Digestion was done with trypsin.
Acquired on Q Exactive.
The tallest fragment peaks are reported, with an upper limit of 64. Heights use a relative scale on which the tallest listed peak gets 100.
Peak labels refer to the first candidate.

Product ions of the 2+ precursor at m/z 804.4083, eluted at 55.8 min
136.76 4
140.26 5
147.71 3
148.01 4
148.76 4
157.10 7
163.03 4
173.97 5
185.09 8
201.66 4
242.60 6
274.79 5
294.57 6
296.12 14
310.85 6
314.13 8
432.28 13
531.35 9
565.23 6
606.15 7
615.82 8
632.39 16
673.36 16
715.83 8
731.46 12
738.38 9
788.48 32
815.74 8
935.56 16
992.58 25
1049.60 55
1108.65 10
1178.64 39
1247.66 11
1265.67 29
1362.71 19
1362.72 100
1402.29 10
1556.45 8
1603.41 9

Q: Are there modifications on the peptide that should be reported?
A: None.

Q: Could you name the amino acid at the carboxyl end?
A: Lysine, written K.

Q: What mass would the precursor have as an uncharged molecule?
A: It comes to 1606.802 Da, via (m/z − 1.00728) × 2.

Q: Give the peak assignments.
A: y4 432.28; y5 531.35; y6 632.39; y7 731.46; y8 788.48; y9 935.56; y10 992.58; y11 1049.60; y12 1178.64; y13 1265.67; y14 1362.72; y13-H2O 1247.66; y14-NH3++ 673.36; y15-H2O++ 738.38; GV internal 157.10; PS internal 185.09; PSE-H2O internal 296.12; PSE internal 314.13

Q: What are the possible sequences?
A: GGMPSEGGFGVTVATLK, probability 99%